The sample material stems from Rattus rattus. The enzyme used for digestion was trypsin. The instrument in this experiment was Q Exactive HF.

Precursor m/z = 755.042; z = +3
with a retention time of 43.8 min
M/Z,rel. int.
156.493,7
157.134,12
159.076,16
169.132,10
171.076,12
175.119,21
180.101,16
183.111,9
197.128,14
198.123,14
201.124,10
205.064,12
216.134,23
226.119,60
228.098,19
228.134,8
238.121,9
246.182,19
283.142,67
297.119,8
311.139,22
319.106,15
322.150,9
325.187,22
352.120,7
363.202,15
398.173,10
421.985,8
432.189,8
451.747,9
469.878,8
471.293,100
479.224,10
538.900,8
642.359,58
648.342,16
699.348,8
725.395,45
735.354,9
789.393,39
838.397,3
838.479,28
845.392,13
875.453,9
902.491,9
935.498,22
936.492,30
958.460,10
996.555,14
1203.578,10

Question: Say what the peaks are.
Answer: y2 246.182; y4 471.293; y6 642.359; y7 789.393; y8 902.491; y8++ 451.747; b2 311.139; b3 398.173; b7 845.392; b8 958.460; b11 1203.578; y7-CH4SO 725.395; y8-CH4SO 838.479; y10-CH4SO 996.555; a2 283.142; internal M(+15.99)GN 319.106; internal PQV 325.187; internal FSK 363.202

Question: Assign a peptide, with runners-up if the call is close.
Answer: YFSKFGDLSSASAIM(+15.99)GNPQVK (very strong)

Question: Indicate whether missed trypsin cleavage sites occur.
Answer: It contains 1, located after K4.